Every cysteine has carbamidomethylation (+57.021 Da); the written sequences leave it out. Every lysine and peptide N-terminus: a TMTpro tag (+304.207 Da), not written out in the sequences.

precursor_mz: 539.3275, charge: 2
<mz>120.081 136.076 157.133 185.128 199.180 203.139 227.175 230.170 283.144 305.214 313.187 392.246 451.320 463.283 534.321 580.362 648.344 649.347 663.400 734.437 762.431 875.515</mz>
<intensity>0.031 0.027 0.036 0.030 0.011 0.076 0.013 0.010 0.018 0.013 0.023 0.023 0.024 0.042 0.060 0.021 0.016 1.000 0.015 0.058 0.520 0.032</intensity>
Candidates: {"SAADIIAL": "very strong, 99%"}
Error: +0.2 ppm
Bonds covered: 6 of 7
Protein: Dihydropyrimidinase-related protein 1 (Crmp1, Q62950)
Protein's organism: Rattus norvegicus
Observed mass: 1076.640 Da
Termini: one end was not made by the enzyme
Labelled peaks: 185.128 y2-H2O, 199.180 int II-CO, 203.139 y2, 227.175 int II, 305.214 tag ion, 392.246 b1, 463.283 b2, 534.321 b3, 649.347 b4, 734.437 a5, 762.431 b5, 875.515 b6

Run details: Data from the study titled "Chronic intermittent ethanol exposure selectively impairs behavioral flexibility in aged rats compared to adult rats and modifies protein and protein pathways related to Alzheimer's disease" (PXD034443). Organism of origin: Rattus norvegicus. Sample conditions: material: hippocampus; time: young adult (8 weeks old at start); tmt mix: ethanol gavage and water gavage rats; fraction: 23. Peptides were generated by digestion with trypsin. Mass spectrometer: Q Exactive HF.